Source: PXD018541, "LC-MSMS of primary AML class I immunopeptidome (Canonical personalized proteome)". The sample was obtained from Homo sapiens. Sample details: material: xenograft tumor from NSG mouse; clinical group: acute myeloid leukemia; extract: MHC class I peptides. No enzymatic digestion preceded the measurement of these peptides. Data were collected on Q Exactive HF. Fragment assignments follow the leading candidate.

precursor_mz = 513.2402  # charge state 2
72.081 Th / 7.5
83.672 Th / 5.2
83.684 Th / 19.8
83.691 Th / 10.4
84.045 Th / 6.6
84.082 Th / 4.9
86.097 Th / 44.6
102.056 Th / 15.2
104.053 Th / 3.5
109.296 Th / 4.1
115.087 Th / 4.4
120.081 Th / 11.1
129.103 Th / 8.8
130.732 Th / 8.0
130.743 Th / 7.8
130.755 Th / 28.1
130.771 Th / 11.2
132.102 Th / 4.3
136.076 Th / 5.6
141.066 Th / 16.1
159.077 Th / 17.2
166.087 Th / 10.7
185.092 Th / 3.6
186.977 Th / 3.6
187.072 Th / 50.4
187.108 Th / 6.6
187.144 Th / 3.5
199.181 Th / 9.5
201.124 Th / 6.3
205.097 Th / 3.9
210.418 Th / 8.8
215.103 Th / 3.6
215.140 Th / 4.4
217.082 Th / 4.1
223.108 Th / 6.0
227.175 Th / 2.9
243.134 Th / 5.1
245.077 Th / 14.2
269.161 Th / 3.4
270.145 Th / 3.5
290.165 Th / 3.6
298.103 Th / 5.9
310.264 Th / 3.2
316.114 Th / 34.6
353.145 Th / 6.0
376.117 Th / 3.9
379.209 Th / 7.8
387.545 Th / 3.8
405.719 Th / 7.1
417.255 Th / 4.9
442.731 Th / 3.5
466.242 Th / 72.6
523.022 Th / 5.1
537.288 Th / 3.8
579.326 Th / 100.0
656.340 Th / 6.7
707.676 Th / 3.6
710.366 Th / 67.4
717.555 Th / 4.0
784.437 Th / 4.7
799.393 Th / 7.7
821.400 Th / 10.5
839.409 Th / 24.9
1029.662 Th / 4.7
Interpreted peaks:
- 166.087: y1
- 223.108: y2
- 379.209: y3
- 466.242: y4
- 579.326: y5
- 290.165: y5^2+
- 710.366: y6
- 839.409: y7
- 187.072: b2
- 316.114: b3
- 205.097: y2-18
- 821.400: y7-18
- 298.103: b3-18
- 159.077: a2
- 201.124: LS internal
- 217.082: DE-28 internal
- 245.077: DE internal
- 376.117: DEM internal
- 84.045: E-18 immonium
- 86.097: L/I immonium
- 102.056: E immonium
- 104.053: M immonium
- 120.081: F immonium
Proposed sequence: ADEMLSRGF (prob. 0.99)
Mods: none
Elemental formula: C43H68N12O15S
Calculated monoisotopic mass: 1024.4648 Da
Bond coverage: 7 of 8
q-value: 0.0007
Neutral mass: 1024.466 Da